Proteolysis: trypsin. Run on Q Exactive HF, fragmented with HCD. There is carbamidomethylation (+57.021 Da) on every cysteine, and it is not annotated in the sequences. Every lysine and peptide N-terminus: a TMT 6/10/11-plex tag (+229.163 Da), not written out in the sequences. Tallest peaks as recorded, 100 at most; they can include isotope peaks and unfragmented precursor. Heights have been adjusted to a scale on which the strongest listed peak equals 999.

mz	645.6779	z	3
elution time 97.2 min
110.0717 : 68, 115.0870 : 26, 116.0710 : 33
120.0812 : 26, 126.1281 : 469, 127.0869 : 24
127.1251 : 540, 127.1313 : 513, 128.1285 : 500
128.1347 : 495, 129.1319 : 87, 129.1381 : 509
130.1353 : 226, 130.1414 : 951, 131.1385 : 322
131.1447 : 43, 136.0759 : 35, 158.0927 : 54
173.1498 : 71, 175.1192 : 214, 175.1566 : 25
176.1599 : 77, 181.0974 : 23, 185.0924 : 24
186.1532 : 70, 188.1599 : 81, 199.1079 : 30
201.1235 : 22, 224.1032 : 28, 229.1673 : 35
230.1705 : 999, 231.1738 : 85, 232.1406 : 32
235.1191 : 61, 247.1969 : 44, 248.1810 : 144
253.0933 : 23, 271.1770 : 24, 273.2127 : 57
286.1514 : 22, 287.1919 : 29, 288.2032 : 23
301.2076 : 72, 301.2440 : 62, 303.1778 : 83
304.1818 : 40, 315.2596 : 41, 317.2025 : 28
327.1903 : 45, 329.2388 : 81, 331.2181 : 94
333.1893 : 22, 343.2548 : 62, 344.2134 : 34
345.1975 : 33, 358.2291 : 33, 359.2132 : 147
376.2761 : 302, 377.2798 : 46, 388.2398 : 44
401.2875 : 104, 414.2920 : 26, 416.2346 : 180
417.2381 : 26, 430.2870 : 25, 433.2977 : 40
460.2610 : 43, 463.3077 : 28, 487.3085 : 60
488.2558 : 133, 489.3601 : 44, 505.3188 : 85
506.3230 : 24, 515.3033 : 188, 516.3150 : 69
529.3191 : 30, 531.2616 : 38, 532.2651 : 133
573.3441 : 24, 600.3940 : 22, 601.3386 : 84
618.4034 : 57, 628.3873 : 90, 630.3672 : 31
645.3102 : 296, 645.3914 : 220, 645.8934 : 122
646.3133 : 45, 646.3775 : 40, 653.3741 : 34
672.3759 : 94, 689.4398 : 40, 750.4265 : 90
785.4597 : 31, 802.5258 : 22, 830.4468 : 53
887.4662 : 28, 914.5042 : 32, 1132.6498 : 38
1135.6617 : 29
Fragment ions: 175.1192 [y1], 288.2032 [y2], 401.2875 [y3], 516.3150 [y4], 653.3741 [y5], 327.1903 [y5++], 750.4265 [y6], 287.1919 [b1], 416.2346 [b2], 515.3033 [b3], 628.3873 [b4], 830.4468 [b6], 887.4662 [b7], 158.0927 [y1-NH3], 271.1770 [y2-NH3], 388.2398 [a2], 487.3085 [a3], 600.3940 [a4], 110.0717 [immonium H], 230.1705 [intact tag], 126.1281 [reporter], 127.1251 [reporter], 127.1313 [reporter], 128.1285 [reporter], 128.1347 [reporter], 129.1319 [reporter], 129.1381 [reporter], 130.1353 [reporter], 130.1414 [reporter], 131.1385 [reporter], 131.1447 [reporter], 231.1738 [intact tag 13C], 417.2381 [b2 13C]
Best candidate: GEVISDGPSNPHDILR
Probability correct: 99%
Alternatives: none in contention
Chemical formula: C80[13C]4H136N23[15N]O28 | Calculated monoisotopic mass: 1934.0060 Da | Precursor mass error: +3.0 ppm | Intensity explained: 64% | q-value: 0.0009 | Precursor neutral mass: 1934.012 Da | Residues whose order the peaks leave open: S5-D6, P8-N10